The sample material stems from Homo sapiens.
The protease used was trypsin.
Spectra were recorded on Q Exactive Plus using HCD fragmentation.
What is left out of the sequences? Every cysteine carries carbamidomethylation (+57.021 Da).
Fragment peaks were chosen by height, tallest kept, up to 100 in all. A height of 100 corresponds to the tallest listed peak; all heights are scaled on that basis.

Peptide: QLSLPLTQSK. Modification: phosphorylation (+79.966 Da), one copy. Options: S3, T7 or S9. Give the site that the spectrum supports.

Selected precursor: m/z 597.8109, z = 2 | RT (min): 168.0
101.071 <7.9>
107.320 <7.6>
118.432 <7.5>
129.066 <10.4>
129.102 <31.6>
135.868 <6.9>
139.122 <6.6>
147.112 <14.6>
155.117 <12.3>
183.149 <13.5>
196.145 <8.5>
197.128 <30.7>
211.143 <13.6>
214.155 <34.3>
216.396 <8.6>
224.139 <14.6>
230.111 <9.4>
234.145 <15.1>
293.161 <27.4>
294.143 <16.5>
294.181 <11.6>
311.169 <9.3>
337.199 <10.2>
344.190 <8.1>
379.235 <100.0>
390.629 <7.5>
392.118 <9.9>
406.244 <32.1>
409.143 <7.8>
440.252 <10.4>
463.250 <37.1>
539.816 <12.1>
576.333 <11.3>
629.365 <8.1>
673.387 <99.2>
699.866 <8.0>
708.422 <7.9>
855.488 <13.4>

Checked against y4 at 463.250, y5 at 576.333 and y6 at 673.387: S3 fits, no fit for T7. y2 at 234.145, y4 at 463.250 and y6 at 673.387 can be matched with the modification on S3, but not with it on S9. The modification is located at S3, i.e. QLS(ph)LPLTQSK.

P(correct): 99%
Peak identities:
101.071  a1
129.102  y1-H2O
147.112  y1
183.149  internal-LP-CO
211.143  internal-LP
214.155  a2
224.139  b2-H2O
230.111  internal-TQ
234.145  y2
311.169  b3-H3PO4
337.199  y6++
344.190  y3-H2O
392.118  b3-NH3
409.143  b3
440.252  internal-PLTQ
463.250  y4
576.333  y5
673.387  y6
855.488  y8-H3PO4